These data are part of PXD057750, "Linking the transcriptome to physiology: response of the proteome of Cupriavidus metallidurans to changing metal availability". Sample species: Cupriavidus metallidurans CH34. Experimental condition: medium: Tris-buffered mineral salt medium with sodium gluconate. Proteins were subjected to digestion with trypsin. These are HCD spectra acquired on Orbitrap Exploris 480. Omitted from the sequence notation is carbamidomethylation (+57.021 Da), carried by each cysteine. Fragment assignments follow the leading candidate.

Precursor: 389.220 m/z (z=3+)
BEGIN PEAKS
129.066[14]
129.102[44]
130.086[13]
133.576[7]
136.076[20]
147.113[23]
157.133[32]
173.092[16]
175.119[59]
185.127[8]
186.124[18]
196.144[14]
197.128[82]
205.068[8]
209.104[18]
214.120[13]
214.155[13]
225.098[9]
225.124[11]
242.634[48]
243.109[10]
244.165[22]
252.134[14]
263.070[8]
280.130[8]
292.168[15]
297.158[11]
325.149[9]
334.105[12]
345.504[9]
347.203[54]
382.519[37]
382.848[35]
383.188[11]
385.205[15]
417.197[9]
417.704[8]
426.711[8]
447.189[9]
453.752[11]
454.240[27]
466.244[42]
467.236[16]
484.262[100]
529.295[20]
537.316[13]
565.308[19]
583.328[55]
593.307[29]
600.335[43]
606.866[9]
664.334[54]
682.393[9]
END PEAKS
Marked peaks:
175.119: y1
347.203: y3
484.262: y4
242.634: y4²⁺
292.168: y5²⁺
682.393: b6
467.236: y4-NH3
453.752: y8-H2O²⁺
454.240: y8-NH3²⁺
225.124: b2-NH3
466.244: b4-H2O
565.308: b5-H2O
214.155: a2
583.328: precursor²⁺
Best candidate: QLQNVVHATR [90%]
Modified residues: none; Theoretical neutral mass: 1164.6364 Da; Explained intensity: 39%; Cleavages seen: 4 of 9; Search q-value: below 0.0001; Protein: Guanylate kinase (gmk, Q1LQ34); Position in protein: 187-196; Organism: Cupriavidus metallidurans